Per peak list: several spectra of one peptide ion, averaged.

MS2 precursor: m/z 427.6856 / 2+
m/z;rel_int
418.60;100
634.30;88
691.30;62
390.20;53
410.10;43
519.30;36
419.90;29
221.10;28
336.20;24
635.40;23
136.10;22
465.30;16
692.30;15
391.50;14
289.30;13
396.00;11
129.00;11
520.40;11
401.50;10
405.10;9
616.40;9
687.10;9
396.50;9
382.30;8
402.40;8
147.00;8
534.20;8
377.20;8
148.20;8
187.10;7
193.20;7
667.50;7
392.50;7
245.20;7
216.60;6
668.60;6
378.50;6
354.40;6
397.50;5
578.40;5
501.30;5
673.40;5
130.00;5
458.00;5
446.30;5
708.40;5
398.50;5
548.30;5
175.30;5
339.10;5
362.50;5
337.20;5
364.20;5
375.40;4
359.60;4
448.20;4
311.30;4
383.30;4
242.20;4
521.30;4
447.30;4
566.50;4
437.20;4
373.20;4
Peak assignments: 289.30 (y2 +NR), 390.20 (y3 +T), 519.30 (y4 +E), 634.30 (y5 +D), 691.30 (y6 +G), 221.10 (b2 +YG), 336.20 (b3 +D), 465.30 (b4 +E), 373.20 (y3-NH3), 501.30 (y4-H2O), 673.40 (y6-H2O), 548.30 (b5-H2O), 193.20 (a2), 437.20 (a4), 418.60 (p-H2O²⁺), 520.40 (y4 isotope), 635.40 (y5 isotope), 692.30 (y6 isotope)
Best match: YGDETNR (99%)
Mods: none | Elemental formula: C34H51N11O15 | From protein: Ferrienterobactin receptor (fepA, P05825)

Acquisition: The analysed material came from Escherichia coli. Precursors were fragmented using CID. Fragment masses are of low resolution, good to about 0.5 m/z.